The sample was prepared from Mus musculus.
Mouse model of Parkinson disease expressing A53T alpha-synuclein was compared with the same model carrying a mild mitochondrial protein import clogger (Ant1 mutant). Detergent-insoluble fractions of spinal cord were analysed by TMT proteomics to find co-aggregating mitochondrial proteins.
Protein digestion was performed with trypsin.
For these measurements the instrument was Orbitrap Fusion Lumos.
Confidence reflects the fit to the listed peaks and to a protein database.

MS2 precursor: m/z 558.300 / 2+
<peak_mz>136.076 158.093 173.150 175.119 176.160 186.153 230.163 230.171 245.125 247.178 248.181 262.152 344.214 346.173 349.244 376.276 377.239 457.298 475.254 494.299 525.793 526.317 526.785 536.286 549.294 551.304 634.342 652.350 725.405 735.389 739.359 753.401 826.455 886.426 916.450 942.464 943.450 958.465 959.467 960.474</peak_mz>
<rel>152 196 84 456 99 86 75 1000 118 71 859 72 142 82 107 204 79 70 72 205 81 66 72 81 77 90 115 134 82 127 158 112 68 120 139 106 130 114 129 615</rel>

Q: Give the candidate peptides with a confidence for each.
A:
1. (tmt)-FSSTTTSR - confident, 99%

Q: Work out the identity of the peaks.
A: 230.171 whole tag; 175.119 y1; 158.093 y1-NH3; 739.359 y7; 652.350 b4; 735.389 b5-H2O; 245.125 y2-NH3; 634.342 b4-H2O; 753.401 b5; 349.244 a1; 551.304 b3; 725.405 a5; 346.173 y3-NH3; 377.239 b1; 549.294 prec-H2O^2; 262.152 y2

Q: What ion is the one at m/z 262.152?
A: m/z 262.152 represents y2, namely the last 2 residues (SR), charge 1+.

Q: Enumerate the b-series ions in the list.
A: b1, b3, b4 and b5.